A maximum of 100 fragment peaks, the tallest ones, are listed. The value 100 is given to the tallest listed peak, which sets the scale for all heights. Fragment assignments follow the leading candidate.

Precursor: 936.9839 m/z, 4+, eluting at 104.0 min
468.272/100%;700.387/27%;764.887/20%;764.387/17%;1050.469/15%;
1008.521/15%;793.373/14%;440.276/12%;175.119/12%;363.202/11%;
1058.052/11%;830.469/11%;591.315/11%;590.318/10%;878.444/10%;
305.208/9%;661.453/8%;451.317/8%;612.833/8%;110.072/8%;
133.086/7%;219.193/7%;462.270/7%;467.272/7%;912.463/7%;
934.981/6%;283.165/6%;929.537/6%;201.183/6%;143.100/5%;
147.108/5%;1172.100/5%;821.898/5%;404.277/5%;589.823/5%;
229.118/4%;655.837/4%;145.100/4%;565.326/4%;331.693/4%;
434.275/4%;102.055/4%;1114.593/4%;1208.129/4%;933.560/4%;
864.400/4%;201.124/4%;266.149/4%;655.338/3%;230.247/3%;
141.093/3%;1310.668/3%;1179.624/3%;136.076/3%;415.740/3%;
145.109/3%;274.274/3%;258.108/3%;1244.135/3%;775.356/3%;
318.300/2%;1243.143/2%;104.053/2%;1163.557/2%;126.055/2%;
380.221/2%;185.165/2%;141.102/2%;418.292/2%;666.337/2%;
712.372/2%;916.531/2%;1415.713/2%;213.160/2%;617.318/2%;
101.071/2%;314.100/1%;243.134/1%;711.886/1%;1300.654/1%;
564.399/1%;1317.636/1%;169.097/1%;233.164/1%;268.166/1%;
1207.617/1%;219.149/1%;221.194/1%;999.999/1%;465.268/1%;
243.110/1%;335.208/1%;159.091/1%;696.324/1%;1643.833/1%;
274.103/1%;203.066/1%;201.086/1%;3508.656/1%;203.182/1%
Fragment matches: 175.119 y(1) +R | 700.387 y(6) | 912.463 y(8) +PD | 612.833 y(11)^2 +GVR | 764.387 y(14)^2 +SSE | 821.898 y(15)^2 +D | 878.444 y(16)^2 +I | 934.981 y(17)^2 +L | 1008.521 y(18)^2 +F | 1058.052 y(19)^2 +V | 1114.593 y(20)^2 +I | 1172.100 y(21)^2 +D | 1207.617 y(22)^2 +A | 1243.143 y(23)^2 +A | 1300.654 y(24)^2 +D | 468.272 b(1) +(+304.21)-Y | 565.326 b(2) +P | 830.469 b(5) +PPA | 929.537 b(6) +V | 999.999 y(18)-NH3^2 | 440.276 a(1) | 141.102 int PA-CO | 169.097 int PA | 185.165 int IV-CO | 201.124 int VE-CO | 203.066 int SD | 213.160 int IV | 229.118 int VE | 258.108 int DAA | 266.149 int PPA | 268.166 int PAV | 274.103 int SDA | 363.202 int PPPA | 462.270 int PPPAV | 591.315 int PPPAVE | 102.055 imm E | 110.072 imm H | 136.076 imm Y | 764.887 y(14)^2 isotope
Candidate peptides:
1) (+304.21)-YPPPAVESDAADIVFLIDSSEGVRPDGFAHIR [0.99]
Modifications: an iTRAQ 8-plex tag on the N-terminus
Elemental formula: C162[13C]7H258N43[15N]O52
Precursor error: -1.0 ppm
Explained intensity: 62%
Bond coverage: 19 of 31
Protein: Collagen alpha-3(VI) chain (COL6A3, P12111)
Protein positions: 1425-1456
Organism: Homo sapiens
Measured neutral mass: 3743.906 Da
Stretches of unproven order: P3-A5, E7-S8, S19-E21, G22-R24, P25-D26, G27-I31

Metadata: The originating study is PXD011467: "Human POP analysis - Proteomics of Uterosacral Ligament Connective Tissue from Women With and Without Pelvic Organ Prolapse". This one is from Homo sapiens. Recorded for this sample: material: uterosacral ligament connective tissue. Digested with trypsin. Mass spectrometer: Q Exactive.